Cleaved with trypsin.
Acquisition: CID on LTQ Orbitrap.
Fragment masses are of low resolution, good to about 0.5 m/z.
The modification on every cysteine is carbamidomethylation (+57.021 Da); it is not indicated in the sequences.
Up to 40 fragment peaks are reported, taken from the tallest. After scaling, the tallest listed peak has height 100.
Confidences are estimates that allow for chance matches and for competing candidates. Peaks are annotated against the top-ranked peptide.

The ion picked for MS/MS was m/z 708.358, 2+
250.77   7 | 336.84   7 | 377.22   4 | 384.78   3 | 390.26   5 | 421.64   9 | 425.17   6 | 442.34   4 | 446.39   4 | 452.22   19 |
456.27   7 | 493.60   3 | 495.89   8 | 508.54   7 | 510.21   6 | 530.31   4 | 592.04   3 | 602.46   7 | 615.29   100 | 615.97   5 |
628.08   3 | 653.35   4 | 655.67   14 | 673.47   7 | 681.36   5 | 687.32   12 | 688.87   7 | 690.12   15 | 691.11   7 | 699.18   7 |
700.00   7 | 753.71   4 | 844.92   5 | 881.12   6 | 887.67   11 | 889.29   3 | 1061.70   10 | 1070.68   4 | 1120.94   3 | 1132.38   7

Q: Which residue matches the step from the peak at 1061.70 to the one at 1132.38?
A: Observed difference: 70.68. Matching residue: alanine (A). Residue mass: 71.04.

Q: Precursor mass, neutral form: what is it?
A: Subtract 1.00728 from the m/z and multiply the result by 2: 1414.701 Da.

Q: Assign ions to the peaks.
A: 687.32 = y7, 889.29 = y9, 1061.70 = y11, 1132.38 = y12, 615.29 = y13(2+), 699.18 = precursor-H2O(2+)

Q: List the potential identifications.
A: DAPAGDDSAAVTVVK [confident, 99%]